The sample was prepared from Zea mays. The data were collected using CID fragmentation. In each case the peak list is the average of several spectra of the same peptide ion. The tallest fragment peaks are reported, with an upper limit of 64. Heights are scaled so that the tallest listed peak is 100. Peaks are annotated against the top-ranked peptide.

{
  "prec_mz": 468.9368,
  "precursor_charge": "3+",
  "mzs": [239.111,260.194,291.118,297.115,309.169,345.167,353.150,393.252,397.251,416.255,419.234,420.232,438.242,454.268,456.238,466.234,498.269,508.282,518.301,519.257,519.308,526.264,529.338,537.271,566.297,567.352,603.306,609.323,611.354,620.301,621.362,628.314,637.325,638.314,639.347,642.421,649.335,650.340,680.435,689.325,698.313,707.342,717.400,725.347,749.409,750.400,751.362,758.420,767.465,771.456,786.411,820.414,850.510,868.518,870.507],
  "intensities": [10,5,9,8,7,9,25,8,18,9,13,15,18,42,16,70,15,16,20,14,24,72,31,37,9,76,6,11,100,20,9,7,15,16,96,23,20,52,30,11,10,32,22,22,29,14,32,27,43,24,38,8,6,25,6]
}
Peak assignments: 260.194 [y2+ +IK]; 397.251 [y3+ +H]; 454.268 [y4+ +G]; 567.352 [y5+ +L]; 680.435 [y6+ +L]; 767.465 [y7+ +S]; 868.518 [y8+ +T]; 239.111 [b2+ +HT]; 353.150 [b3+ +N]; 466.234 [b4+ +I]; 537.271 [b5+ +A]; 638.314 [b6+ +T]; 725.347 [b7+ +S]; 850.510 [y8-H2O+]; 518.301 [y10-NH3++]; 519.257 [b5-H2O+]; 620.301 [b6-H2O+]; 707.342 [b7-H2O+]; 820.414 [b8-H2O+]; 438.242 [a4+]
Interpretation: HTNIATSLLGHIK - 0.99
Modified residues: none
Theoretical neutral mass: 1403.7885 Da
Matched intensity: 40%
Bonds covered: 10 of 12
Residues the ladder does not order: H1-T2, I12-K13